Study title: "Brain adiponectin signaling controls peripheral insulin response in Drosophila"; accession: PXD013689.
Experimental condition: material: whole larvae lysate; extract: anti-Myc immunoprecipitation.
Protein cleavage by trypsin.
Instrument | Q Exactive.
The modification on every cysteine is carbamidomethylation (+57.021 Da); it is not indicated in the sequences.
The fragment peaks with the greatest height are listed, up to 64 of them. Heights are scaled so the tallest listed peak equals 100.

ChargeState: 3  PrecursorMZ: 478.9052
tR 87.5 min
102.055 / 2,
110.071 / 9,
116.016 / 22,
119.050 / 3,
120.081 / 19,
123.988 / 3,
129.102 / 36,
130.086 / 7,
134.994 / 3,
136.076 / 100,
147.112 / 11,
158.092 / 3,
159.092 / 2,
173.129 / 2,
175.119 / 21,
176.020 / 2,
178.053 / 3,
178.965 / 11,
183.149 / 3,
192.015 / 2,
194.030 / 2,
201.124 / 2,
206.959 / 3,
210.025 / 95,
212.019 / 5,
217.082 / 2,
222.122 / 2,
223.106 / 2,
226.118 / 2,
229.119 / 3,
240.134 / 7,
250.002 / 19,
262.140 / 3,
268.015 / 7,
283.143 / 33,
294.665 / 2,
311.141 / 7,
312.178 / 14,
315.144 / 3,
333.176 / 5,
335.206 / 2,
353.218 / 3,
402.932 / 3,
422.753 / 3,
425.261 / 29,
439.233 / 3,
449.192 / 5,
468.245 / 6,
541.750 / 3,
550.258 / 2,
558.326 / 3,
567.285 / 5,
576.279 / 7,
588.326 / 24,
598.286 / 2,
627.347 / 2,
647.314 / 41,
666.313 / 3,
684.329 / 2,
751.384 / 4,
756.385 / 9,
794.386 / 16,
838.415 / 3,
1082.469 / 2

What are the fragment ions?
175.119,y1+ +R
312.178,y2+ +H
425.261,y3+ +L
588.326,y4+ +Y
294.665,y4++
751.384,y5+ +Y
838.415,y6+ +S
541.750,y8++ +DE
598.286,y9++ +L
240.134,b2+ +[Gln->pyro-Glu]-QK
353.218,b3+ +L
468.245,b4+ +D
684.329,b6+ +ES
158.092,y1-NH3+
222.122,b2-H2O+
223.106,b2-NH3+
335.206,b3-H2O+
666.313,b6-H2O+
102.055,imm E
110.071,imm H
136.076,imm Y

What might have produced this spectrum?
[Gln->pyro-Glu]-QKLDESYYLHR
Chance of being right: 99%